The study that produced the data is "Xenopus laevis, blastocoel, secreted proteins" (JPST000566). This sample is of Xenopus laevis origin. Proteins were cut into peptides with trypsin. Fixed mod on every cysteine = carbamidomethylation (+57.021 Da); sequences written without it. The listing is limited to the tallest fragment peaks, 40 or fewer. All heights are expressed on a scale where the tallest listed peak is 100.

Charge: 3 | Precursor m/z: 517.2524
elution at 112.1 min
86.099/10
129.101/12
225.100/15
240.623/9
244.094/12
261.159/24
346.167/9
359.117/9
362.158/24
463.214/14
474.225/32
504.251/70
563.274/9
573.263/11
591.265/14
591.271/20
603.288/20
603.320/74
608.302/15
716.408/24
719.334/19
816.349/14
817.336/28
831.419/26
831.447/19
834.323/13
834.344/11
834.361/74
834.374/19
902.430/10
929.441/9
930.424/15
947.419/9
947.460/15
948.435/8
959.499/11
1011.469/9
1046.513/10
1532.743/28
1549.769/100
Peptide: SHHTQQDLVNENK
Confidence: firm, 99%
Modifications: none; Chemical formula: C63H100N22O24; Monoisotopic mass: 1548.7281 Da; Intensity explained: 69%; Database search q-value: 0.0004
Ions assigned: immonium L/I 86.099, y1-H2O 129.101, b2 225.100, int. QD 244.094, y2 261.159, b3 362.158, b4 463.214, b8++ 474.225, y4 504.251, a5 563.274, b5-H2O 573.263, b5 591.265, y5 603.320, y6 716.408, b6 719.334, b7-H2O 816.349, b7-NH3 817.336, y7 831.419, b7 834.344, b8-H2O 929.441, b8-NH3 930.424, b8 947.419, b8 iso1 948.435, y8 959.499, b9 1046.513, precursor 1549.769